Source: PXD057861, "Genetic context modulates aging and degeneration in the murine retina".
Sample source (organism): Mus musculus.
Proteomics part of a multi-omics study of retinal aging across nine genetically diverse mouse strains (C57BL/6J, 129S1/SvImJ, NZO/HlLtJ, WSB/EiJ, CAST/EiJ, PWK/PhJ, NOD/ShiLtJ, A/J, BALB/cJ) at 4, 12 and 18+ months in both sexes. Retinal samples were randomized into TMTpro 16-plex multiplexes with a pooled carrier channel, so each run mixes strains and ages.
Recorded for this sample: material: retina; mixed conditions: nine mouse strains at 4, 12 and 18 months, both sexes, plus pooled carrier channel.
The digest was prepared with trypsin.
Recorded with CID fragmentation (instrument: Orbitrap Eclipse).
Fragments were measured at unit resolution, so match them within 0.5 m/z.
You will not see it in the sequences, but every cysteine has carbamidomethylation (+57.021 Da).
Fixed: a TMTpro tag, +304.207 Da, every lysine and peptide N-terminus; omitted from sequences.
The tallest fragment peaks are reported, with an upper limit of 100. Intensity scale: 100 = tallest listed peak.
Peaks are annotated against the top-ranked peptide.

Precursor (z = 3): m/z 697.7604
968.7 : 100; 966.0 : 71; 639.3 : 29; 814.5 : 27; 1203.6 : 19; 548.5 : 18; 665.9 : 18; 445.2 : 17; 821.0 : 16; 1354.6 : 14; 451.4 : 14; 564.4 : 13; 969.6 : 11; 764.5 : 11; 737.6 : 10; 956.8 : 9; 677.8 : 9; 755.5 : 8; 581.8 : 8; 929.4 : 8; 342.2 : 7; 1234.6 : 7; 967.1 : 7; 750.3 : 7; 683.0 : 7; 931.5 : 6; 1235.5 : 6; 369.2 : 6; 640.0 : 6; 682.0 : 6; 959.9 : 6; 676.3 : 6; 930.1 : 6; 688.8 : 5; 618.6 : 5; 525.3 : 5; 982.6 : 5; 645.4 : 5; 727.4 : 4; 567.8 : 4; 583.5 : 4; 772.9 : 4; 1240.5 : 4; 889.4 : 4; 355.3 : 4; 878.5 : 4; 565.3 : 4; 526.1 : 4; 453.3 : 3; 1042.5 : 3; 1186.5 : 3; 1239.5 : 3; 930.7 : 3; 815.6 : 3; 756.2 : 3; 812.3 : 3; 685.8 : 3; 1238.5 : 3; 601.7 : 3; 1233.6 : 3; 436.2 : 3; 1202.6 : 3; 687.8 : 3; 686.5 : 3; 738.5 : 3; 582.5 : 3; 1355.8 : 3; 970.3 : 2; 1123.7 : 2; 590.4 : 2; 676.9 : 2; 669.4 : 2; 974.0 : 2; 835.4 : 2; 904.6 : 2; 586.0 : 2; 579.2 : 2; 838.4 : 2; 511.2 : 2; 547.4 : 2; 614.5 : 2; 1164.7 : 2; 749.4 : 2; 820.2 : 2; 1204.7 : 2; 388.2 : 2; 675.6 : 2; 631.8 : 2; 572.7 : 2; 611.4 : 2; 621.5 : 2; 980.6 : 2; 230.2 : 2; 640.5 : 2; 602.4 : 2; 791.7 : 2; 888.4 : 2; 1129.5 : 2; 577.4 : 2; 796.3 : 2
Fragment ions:
y1	451.4
y2	564.4
y3	727.4
y4	814.5
y6	1042.5
y8	1186.5
y10	1354.6
y10^2	677.8
b1	737.6
b5^2	525.3
b6^2	581.8
b7^2	639.3
b8^2	683.0
b9^2	764.5
b10^2	821.0
b9-18^2	755.5
b1 isotope	738.5
y4 isotope	815.6
y10 isotope	1355.8
Proposed sequence: KPAGSIDSYLK 0.99
Mods: only the fixed ones
Chemical formula: C77[13C]21H162N16[15N]6O26
Matched intensity: 27%
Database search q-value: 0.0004
Neutral mass: 2090.259 Da
Termini: one end was not made by the enzyme